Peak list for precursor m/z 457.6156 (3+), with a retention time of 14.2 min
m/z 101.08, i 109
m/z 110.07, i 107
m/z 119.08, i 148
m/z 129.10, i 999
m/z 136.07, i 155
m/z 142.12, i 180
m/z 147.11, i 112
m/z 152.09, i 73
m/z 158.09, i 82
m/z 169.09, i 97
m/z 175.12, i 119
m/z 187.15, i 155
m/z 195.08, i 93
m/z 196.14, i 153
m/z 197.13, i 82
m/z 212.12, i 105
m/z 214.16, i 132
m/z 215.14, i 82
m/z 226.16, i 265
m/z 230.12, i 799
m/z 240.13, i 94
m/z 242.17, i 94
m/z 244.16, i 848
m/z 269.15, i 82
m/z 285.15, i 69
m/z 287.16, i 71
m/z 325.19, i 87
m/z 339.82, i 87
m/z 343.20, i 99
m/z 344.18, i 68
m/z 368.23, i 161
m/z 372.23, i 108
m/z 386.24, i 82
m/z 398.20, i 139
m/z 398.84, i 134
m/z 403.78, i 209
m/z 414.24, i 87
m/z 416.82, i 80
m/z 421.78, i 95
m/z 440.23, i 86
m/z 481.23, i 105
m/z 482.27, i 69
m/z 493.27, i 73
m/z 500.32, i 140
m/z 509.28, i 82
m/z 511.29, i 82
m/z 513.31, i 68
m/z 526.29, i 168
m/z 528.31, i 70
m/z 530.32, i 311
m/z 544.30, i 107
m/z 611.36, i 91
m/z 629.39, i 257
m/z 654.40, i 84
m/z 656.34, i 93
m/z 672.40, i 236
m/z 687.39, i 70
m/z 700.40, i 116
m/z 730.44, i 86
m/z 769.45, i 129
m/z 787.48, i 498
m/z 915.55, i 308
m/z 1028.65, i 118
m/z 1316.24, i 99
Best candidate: ITQIKGTVGTKPK
Probability correct: 99%
Precursor error: -3.2 ppm
Share of listed intensity explained: 45%
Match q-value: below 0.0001
Observed mass: 1369.825 Da
Stretches of unproven order: I1-T2, G9-K11
Identified fragments: y1-H2O = 129.10; y1 = 147.11; a2 = 187.15; b2-H2O = 197.13; b2 = 215.14; y2-H2O = 226.16; y2 = 244.16; b3-H2O = 325.19; b3 = 343.20; y11³⁺ = 386.24; y5-NH3 = 513.31; y5 = 530.32; y6 = 629.39; y7 = 730.44; y8-H2O = 769.45; y8 = 787.48; y9 = 915.55; y10 = 1028.65

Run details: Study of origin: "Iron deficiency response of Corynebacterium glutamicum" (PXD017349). The sample was sourced from Corynebacterium glutamicum ATCC 13032. Sample conditions: strain: ATCC 13032; genotype: wild type; material: cells; medium: glucose minimal medium; time: late exponential phase; treatment: regular iron; dose: 36 µM iron. The peptides come from proteins digested with trypsin. Instrument used: TripleTOF 6600.